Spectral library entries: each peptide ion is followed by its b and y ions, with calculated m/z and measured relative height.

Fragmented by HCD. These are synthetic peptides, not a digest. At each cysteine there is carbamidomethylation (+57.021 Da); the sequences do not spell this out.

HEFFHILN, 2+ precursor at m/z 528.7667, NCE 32
246.145:17 = y_2,267.109:32 = b_2,349.656:100 = b_5++,359.229:3 = y_3
406.198:19 = b_6++,414.177:12 = b_3,496.288:7 = y_4,561.246:53 = b_4
698.305:45 = b_5,790.425:8 = y_6,811.389:9 = b_6,919.467:6 = y_7

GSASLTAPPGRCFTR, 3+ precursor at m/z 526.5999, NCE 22
145.061:3 = b_2,216.098:2 = b_3,303.130:5 = b_4,416.214:5 = b_5
495.751:37 = y_8++,517.262:4 = b_6,531.269:36 = y_9++,578.282:1 = b_12++
581.793:100 = y_10++,588.299:3 = b_7,638.335:38 = y_11++,681.851:39 = y_12++
717.370:13 = y_13++

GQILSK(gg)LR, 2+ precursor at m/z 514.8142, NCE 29
175.119:10 = y_1,186.087:91 = b_2,288.203:7 = y_2,299.171:34 = b_3
365.732:5 = y_5++,412.255:2 = b_4,422.274:6 = y_6++,530.341:11 = y_3
617.373:86 = y_4,730.457:100 = y_5,843.541:64 = y_6